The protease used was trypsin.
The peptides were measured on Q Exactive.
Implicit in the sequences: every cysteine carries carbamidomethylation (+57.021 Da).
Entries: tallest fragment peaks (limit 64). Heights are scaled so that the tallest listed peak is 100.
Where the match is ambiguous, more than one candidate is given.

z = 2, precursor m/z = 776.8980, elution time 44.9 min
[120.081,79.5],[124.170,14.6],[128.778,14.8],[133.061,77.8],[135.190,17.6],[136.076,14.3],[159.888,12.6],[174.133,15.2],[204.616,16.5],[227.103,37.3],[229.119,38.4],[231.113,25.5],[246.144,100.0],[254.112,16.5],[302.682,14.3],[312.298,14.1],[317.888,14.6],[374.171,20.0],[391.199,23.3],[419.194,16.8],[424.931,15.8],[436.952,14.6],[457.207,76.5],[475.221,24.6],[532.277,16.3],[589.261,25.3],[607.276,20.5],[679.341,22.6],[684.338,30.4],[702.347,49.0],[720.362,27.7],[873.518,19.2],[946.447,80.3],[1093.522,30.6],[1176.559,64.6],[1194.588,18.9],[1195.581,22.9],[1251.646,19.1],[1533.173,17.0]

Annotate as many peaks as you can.
120.08: immonium F; 133.06: y1; 227.10: internal PE; 229.12: y2-NH3; 246.14: y2; 374.17: internal PEF; 419.19: internal PSSF; 475.22: internal TPEF; 532.28: b5; 607.28: internal PSSFST; 702.35: b7-H2O; 720.36: b7; 946.45: b9; 1093.52: b10; 1176.56: b11-H2O; 1194.59: b11; 1195.58: b11 M+1

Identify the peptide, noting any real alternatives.
IPSSFSTPEFTILN, 99%

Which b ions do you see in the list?
b5, b7, b9, b10 and b11.

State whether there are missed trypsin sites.
There are none.